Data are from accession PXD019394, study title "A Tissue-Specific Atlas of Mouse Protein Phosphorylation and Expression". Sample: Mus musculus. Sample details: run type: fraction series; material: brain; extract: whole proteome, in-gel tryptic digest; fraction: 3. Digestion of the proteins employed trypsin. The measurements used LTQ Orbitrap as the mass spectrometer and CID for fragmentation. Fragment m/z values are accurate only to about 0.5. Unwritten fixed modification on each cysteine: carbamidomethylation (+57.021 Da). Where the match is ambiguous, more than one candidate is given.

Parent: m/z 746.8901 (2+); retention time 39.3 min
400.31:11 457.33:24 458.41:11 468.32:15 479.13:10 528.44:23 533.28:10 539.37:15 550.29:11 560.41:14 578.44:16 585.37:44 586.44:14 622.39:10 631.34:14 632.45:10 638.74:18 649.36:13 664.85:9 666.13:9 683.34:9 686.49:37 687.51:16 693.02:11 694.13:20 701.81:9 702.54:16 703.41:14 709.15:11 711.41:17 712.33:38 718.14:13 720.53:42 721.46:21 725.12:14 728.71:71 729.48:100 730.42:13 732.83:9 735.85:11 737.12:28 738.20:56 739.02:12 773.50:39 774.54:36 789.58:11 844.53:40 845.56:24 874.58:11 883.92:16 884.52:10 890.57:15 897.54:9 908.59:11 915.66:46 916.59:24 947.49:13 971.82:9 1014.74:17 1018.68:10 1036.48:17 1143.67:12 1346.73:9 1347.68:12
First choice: YSVEVAASTGAGPGVK, 90%
PTMs: none
Calculated monoisotopic mass: 1491.7569 Da
Intensity explained: 53%
Taxon: Mus musculus
Residues whose order the peaks leave open: Y1-V3, P13-V15
Explained peaks:
400.31  y_4
457.33  y_5
479.13  b_4
528.44  y_6
550.29  a_5
560.41  b_5-H2O
578.44  b_5
585.37  y_7
586.44  y_7 M+1
631.34  b_6-H2O
649.36  b_6
686.49  y_8
687.51  y_8 M+1
702.54  b_7-H2O
720.53  b_7
721.46  b_7 M+1
738.20  prec-H2O^2
773.50  y_9
789.58  b_8-H2O
844.53  y_10
845.56  y_10 M+1
890.57  b_9-H2O
897.54  y_11-H2O
908.59  b_9
915.66  y_11
916.59  y_11 M+1
947.49  b_10-H2O
1014.74  y_12
1018.68  b_11-H2O
1036.48  b_11
1143.67  y_13
1346.73  b_15